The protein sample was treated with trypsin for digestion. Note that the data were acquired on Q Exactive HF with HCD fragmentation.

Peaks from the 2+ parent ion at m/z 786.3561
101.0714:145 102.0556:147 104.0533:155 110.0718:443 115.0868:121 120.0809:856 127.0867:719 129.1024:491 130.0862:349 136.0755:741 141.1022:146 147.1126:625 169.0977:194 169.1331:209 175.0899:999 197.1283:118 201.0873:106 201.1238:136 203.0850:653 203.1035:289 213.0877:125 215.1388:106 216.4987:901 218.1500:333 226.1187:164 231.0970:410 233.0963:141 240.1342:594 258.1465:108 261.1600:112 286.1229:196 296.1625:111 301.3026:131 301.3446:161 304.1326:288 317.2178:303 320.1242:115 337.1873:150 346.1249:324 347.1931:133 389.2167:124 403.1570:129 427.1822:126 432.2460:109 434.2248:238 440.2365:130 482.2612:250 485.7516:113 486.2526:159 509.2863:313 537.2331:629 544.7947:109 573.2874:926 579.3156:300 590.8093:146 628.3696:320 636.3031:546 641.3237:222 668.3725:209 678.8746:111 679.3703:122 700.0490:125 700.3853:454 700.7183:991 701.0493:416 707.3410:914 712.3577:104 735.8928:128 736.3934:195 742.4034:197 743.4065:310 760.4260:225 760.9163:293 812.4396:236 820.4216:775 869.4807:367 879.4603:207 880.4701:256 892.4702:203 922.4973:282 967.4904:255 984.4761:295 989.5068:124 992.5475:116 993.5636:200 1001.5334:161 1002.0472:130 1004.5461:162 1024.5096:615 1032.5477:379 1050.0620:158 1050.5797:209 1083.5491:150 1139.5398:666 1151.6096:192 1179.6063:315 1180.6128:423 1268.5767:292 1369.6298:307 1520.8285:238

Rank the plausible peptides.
{"AMTEDGFLAVCSEAK": "99%"}

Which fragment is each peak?
a2 = 175.0899, y7 = 707.3410, Imm-F = 120.0809, y8 = 820.4216, y11 = 1139.5398, b2 = 203.0850, y5 = 537.2331, y1 = 147.1126, y10 = 1024.5096, y6 = 636.3031, y1-H2O = 129.1024, y1-NH3 = 130.0862, y2 = 218.1500, int(TED) = 346.1249, y13 = 1369.6298, y12 = 1268.5767, b3 = 304.1326, y9 = 967.4904, y4 = 434.2248, b3-H2O = 286.1229, Imm-M = 104.0533, Imm-E = 102.0556, y2-NH3 = 201.1238, y3 = 347.1931, int(GFLA) = 389.2167, int(DGF) = 320.1242
Probably co-isolated: GSLPPAALEPQTTVIHNPVDGIK (3+), giving b3 = 258.1465, y3 = 317.2178, y4 = 432.2460, y6 = 628.3696, y9 = 992.5475